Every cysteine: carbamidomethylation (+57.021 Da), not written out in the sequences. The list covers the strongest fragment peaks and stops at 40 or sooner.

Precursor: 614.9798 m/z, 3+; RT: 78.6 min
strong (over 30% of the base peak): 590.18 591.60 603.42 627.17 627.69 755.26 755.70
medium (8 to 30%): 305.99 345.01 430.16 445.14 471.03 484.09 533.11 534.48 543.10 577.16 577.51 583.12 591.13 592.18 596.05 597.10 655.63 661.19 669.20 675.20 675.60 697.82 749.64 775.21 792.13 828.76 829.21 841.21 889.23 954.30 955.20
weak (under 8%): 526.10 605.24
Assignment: TFGHLDGLINNAGGMLGR, good, 90%
Matched intensity: 48% | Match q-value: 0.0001 | Neutral mass: 1841.918 Da
Matched peaks: 305.99 -> b_3, 345.01 -> y_3, 445.14 -> y_9²⁺, 533.11 -> y_5, 534.48 -> b_10²⁺, 590.18 -> y_6, 591.13 -> y_6 isotope, 591.60 -> b_11²⁺, 627.17 -> b_12²⁺, 655.63 -> b_13²⁺, 661.19 -> y_7, 675.20 -> b_14-H2O²⁺, 749.64 -> b_15²⁺, 775.21 -> y_8, 841.21 -> b_8, 889.23 -> y_9, 954.30 -> b_9, 955.20 -> b_9 isotope

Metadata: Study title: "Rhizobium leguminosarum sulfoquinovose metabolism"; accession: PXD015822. In terms of species, the sample is from Rhizobium cf. leguminosarum. Sample conditions: material: whole cell lysate; treatment: sulfoquinovose. Proteins were cut into peptides with trypsin. The instrument was LTQ Orbitrap Elite, and the fragmentation method was CID. Expect fragment mass errors of up to 0.5 m/z.